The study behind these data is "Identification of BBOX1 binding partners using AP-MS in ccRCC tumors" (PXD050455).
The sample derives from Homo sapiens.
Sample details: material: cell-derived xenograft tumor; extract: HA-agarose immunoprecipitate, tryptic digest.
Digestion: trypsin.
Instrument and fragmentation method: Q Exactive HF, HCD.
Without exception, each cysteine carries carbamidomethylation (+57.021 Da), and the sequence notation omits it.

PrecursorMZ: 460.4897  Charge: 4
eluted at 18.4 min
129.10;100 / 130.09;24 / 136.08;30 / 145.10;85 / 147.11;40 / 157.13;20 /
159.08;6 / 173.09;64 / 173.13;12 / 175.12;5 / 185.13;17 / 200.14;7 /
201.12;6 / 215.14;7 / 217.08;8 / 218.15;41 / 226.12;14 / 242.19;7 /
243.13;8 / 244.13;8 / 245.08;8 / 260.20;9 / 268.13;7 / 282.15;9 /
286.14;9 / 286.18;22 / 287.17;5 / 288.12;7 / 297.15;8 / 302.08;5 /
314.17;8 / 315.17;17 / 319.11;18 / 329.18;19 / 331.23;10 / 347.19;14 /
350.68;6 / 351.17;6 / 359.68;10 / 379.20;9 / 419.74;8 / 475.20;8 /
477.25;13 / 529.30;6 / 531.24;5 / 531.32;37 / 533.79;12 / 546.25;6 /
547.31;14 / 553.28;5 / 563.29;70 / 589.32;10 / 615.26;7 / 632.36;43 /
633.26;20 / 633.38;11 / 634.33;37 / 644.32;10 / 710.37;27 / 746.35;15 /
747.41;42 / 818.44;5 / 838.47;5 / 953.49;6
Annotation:
147.11 → y1 +K
260.20 → y2 +L
331.23 → y3 +A
547.31 → y5 +SE
710.37 → y6 +Y
838.47 → y7 +K
419.74 → y7++
953.49 → y8 +D
477.25 → y8++
533.79 → y9++ +L
242.19 → b2 +LK
529.30 → b5 +GTE
644.32 → b6 +D
129.10 → y1-H2O
130.09 → y1-NH3
746.35 → b13-NH3++
288.12 → internal GTE
314.17 → internal EAL
379.20 → internal KYS
136.08 → Y immonium
Proposed sequence: LKGTEDELDKYSEALK
Confidence: high
Chemical formula: C80H131N19O30
Monoisotopic mass: 1837.9309 Da
Intensity explained: 32%
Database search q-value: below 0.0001
Neutral mass: 1837.930 Da
Order not fixed by the main ion series: L1-K2, G3-E5, S12-E13